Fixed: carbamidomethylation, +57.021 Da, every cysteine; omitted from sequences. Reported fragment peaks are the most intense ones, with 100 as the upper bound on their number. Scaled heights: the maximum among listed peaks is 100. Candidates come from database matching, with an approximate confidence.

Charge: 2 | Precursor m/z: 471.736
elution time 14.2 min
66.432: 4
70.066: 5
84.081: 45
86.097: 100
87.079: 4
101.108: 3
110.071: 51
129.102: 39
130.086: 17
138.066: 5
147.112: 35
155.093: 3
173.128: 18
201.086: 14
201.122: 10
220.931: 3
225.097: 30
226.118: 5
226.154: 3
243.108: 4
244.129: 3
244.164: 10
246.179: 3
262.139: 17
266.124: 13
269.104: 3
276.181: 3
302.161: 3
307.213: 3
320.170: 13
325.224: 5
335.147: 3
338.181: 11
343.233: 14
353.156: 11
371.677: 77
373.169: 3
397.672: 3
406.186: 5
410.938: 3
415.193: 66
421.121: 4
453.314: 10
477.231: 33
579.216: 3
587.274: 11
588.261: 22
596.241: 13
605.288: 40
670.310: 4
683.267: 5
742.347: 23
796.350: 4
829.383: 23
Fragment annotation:
86.097 imm(L/I)
371.677 y6++
415.193 y7++
110.071 imm(H)
84.081 imm(K-NH3)
605.288 y5+
129.102 y1-H2O+
147.112 y1+
477.231 y4+
225.097 internal SH
829.383 y7+
742.347 y6+
588.261 y5-NH3+
173.128 a2+
130.086 y1-NH3+
262.139 y2+
320.170 b3-H2O+
266.124 internal HQ
353.156 internal SHQ
587.274 y5-H2O+
338.181 b3+
201.122 b2+
406.186 y7-H2O++
796.350 b7+
244.129 y2-H2O+
373.169 y3-NH3+
101.108 imm(K)
335.147 internal SHQ-H2O
Top hit: ISHQSQDK
Estimated probability: 99%
Formula: C38H63N13O15; Calculated monoisotopic mass: 941.4567 Da; Share of listed intensity explained: 84%; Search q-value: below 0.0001; Neutral mass: 941.457 Da

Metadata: Organisms in this study: Macaca mulatta and Rattus norvegicus. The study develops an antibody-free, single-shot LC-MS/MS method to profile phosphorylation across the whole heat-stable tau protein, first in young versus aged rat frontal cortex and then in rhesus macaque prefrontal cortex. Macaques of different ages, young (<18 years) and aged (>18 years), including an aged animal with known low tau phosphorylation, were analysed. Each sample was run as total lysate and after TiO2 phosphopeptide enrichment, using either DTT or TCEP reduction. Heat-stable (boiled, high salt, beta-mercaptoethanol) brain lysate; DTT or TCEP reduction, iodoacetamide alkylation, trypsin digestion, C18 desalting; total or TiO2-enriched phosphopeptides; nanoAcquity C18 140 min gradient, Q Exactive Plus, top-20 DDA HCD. Sample details: material: dorsolateral prefrontal cortex; time: 25.3 years of age; age group: aged; extract: heat-stable fraction, total lysate (unenriched). Digestion enzyme: trypsin.